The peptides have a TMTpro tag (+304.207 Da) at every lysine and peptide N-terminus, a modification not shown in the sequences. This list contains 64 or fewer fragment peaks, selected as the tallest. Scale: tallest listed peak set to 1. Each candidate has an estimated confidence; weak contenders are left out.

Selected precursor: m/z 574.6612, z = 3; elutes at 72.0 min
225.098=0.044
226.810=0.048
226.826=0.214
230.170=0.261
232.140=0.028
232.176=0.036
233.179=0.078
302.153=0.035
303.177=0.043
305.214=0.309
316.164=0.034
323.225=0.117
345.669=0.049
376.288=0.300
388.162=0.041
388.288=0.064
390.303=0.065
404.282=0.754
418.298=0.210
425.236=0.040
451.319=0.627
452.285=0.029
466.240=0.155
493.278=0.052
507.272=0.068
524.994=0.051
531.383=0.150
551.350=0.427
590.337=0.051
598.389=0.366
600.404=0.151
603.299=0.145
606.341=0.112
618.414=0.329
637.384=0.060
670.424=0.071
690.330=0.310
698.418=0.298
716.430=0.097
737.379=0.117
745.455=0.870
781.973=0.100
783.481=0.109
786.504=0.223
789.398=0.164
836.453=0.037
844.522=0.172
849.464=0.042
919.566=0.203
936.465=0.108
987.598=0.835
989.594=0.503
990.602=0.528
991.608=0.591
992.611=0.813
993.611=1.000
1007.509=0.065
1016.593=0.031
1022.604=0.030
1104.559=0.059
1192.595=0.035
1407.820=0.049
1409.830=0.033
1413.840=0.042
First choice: ILSPAFVSHYAGR
How sure: firm
Modified residues: only the fixed ones | Precursor error: +1.9 ppm | Backbone bonds with an ion: 11 of 12
Matched peaks:
232.140	y2
302.153	y5^2+
303.177	y3
305.214	whole tag
345.669	y6^2+
390.303	a1
418.298	b1
466.240	y4
531.383	b2
600.404	b3-H2O
603.299	y5
618.414	b3
690.330	y6
786.504	b5
789.398	y7
936.465	y8
1007.509	y9
1104.559	y10

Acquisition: For digestion, trypsin was used. Which instrument? Orbitrap Fusion Lumos.